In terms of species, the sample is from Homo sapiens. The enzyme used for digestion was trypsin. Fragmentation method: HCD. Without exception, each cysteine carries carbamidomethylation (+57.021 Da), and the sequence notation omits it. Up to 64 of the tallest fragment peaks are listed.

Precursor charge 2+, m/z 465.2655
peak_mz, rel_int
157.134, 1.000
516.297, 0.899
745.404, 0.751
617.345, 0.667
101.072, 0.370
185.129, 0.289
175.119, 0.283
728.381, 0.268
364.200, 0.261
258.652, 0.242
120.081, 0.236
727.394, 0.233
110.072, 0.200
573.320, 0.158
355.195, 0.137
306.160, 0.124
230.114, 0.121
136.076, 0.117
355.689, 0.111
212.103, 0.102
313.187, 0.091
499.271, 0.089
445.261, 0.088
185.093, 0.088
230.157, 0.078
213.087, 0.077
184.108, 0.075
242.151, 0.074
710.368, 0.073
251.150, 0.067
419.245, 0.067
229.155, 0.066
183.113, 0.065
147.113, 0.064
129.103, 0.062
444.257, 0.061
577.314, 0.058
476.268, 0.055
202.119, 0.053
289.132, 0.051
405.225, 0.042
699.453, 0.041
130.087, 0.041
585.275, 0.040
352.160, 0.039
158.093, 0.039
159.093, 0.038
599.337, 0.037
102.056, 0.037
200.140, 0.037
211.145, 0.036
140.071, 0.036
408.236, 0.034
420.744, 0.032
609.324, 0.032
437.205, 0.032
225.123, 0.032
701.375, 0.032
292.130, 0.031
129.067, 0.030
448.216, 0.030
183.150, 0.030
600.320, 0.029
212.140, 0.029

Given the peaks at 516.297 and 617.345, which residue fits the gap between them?
Taking the difference yields 101.048, in agreement with threonine (T), residue mass 101.048.

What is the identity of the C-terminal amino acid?
It is arginine (R).

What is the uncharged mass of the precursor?
The expression (m/z − 1.00728) × 2 evaluates to 928.516 Da.

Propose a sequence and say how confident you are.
{"ALQTPLMR": "99%"}

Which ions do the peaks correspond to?
y1 175.119
y2 306.160
y3 419.245
y4 516.297
y4^2 258.652
y5 617.345
y6 745.404
b2 185.129
b3 313.187
y1-17 158.093
y2-17 289.132
y4-17 499.271
y5-18 599.337
y5-17 600.320
y6-18 727.394
y6-17 728.381
y6-18^2 364.200
y7-18^2 420.744
a2 157.134
int. PL-28 183.150
int. QT-28 202.119
int. PL 211.145
int. QT-18 212.103
int. QT 230.114
int. LQ 242.151
imm Q 101.072

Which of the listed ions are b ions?
b2 and b3.